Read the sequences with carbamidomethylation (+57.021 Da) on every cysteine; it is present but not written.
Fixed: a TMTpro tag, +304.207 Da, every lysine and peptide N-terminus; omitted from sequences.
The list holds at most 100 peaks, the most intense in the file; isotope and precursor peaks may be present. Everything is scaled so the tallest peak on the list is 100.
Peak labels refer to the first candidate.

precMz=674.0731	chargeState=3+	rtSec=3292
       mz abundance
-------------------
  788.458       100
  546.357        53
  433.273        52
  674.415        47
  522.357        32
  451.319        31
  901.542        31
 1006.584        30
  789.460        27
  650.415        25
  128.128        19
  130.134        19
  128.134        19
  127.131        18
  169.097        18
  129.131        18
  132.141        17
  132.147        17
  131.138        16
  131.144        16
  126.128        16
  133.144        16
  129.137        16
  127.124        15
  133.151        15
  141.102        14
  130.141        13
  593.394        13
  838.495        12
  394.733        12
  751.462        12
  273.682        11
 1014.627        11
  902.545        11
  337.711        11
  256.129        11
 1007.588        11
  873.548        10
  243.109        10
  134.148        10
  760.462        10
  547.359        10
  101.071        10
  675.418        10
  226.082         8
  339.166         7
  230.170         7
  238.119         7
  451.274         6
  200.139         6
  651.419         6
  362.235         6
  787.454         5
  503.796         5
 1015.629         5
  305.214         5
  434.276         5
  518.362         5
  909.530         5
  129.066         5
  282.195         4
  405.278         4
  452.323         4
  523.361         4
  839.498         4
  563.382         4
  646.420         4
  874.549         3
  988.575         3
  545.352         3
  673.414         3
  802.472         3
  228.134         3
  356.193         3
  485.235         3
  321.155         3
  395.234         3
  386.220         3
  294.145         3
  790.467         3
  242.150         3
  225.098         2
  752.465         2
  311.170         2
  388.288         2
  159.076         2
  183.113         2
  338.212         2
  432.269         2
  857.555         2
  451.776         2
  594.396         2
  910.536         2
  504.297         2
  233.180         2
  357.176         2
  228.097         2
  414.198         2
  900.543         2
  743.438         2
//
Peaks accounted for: 101.071 immonium Q, 126.128 reporter, 127.124 reporter, 127.131 reporter, 128.128 reporter, 128.134 reporter, 129.066 int GA, 129.131 reporter, 129.137 reporter, 130.134 reporter, 130.141 reporter, 131.138 reporter, 131.144 reporter, 132.141 reporter, 132.147 reporter, 133.144 reporter, 133.151 reporter, 134.148 reporter, 141.102 int PA-CO, 159.076 int AS, 169.097 int PA, 200.139 int NI-CO, 228.134 int NI, 238.119 int PAS-H2O, 242.150 int LQ, 243.109 int QN, 256.129 int PAS, 305.214 tag ion, 356.193 int LQN, 357.176 int PAST, 362.235 b1, 405.278 a2, 414.198 int PASTG, 433.273 b2, 434.276 b2 isotope, 451.319 y1, 452.323 y1 isotope, 485.235 int PASTGA, 503.796 y8²⁺, 504.297 y8²⁺ isotope, 518.362 a3, 522.357 y2, 523.361 y2 isotope, 546.357 b3, 547.359 b3 isotope, 593.394 y3, 594.396 y3 isotope, 650.415 y4, 651.419 y4 isotope, 751.462 y5, 752.465 y5 isotope, 760.462 a5, 788.458 b5, 789.460 b5 isotope, 790.467 b5 2nd isotope, 838.495 y6, 839.498 y6 isotope, 873.548 a6, 874.549 a6 isotope, 901.542 b6, 902.545 b6 isotope, 909.530 y7, 910.536 y7 isotope, 988.575 y8-H2O, 1006.584 y8, 1007.588 y8 isotope, 1014.627 b7, 1015.629 b7 isotope
Best hit: GALQNIIPASTGAAK (prob. 99%)
PTMs: only the fixed ones
Chemical formula: C77[13C]14H156N20[15N]4O26
Theoretical neutral mass: 2019.1974 Da
Error: +0.0 ppm
Bond coverage: 13 of 14
Protein: Glyceraldehyde-3-phosphate dehydrogenase (GAPDH, P04406)
Measured neutral mass: 2019.197 Da
Residues the ladder does not order: Q4-N5

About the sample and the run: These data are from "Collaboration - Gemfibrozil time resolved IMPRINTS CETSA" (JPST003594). organism=Homo sapiens. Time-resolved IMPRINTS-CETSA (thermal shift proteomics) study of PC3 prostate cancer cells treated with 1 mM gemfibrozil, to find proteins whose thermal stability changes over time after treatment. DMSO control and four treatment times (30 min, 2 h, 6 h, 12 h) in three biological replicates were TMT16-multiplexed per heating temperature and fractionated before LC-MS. PC3 cells treated with gemfibrozil or DMSO, heat-challenged at several temperatures, soluble proteins digested, TMT16 labelled and pooled per temperature, fractionated offline, analysed on a Q Exactive. Sample conditions: strain: PC3; fraction: 18. Digestion of the proteins employed trypsin. Tandem mass spectra were obtained on Q Exactive by means of HCD fragmentation.